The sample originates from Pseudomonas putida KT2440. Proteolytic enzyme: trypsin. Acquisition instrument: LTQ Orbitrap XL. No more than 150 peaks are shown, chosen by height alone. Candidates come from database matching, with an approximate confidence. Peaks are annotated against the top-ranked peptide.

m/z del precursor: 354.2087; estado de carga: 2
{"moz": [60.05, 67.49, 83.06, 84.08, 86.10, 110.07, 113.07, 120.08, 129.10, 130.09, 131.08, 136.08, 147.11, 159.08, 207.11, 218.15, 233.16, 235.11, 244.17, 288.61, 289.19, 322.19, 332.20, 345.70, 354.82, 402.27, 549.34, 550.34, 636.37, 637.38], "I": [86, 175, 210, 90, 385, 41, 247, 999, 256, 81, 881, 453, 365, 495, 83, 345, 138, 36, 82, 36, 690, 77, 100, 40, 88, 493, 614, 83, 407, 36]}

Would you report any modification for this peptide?
No, there is none to report.

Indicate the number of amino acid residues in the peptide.
Peptide length = 7 residues.

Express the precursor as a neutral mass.
Using (m/z − 1.00728) × 2, the mass is 706.403 Da.

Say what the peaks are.
147.11: y1
218.15: y2
289.19: y3
402.27: y4
549.34: y5
636.37: y6
159.08: b2
129.10: y1-H2O
130.09: y1-NH3
131.08: a2
345.70: p-NH3 2+
207.11: int(SF-CO)
235.11: int(SF)
332.20: int(FLA)
60.05: imm. S
84.08: imm. K-NH3
86.10: imm. L/I
120.08: imm. F
550.34: y5 iso1

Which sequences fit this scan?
{"ASFLAAK": "high"}

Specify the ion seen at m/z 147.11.
The signal at m/z 147.11 is annotated y1: the last residue (K), charge 1+.

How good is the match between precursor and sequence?
The error is +2.1 ppm relative to the theoretical m/z of 354.2080.

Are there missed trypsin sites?
No missed sites.

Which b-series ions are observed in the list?
b2.